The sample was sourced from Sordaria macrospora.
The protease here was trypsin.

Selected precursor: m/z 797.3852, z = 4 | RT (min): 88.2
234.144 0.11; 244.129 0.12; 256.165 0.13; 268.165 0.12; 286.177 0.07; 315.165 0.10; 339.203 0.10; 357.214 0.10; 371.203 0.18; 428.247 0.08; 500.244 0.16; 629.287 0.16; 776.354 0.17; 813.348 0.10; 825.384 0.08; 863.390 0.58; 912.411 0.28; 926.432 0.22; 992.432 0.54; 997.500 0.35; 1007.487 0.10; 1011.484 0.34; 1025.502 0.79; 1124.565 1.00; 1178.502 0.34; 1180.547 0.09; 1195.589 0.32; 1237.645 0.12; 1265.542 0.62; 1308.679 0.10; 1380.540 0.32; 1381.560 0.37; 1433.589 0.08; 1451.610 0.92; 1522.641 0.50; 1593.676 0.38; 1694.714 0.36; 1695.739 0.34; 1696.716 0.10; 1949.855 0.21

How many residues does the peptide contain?
Residues: 31.

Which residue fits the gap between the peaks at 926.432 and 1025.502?
The gap equals 99.070 and corresponds to valine (V), which has a residue mass of 99.068.

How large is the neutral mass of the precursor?
3185.512 Da, which is the difference m/z − 1.00728 multiplied by 4.

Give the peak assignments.
y2 (234.14), y3 (371.20), y4 (500.24), y5 (629.29), y6 (776.35), y7 (863.39), y8 (992.43), y9 (1178.50), y10 (1265.54), y12 (1451.61), y13 (1522.64), y14 (1593.68), y15 (1694.71), y18 (1949.86), b10 (926.43), b11 (1025.50), b12 (1124.57), b13 (1237.65), b14 (1308.68), y12-H2O (1433.59), b11-H2O (1007.49), a11 (997.50), int. TAA (244.13), int. GVV (256.17), int. AIT-H2O (268.17), int. AIT (286.18), int. TAAA (315.17), int. AAIT (357.21)

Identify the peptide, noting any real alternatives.
ISGTTGHSQGVVLAAITAAADSWESFEEHSK (probable)

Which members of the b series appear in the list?
b10, b11, b12, b13 and b14.

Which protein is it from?
Fatty acid synthase subunit beta (SMACR_00840, A0A8S8ZKQ6), residues 279 to 309.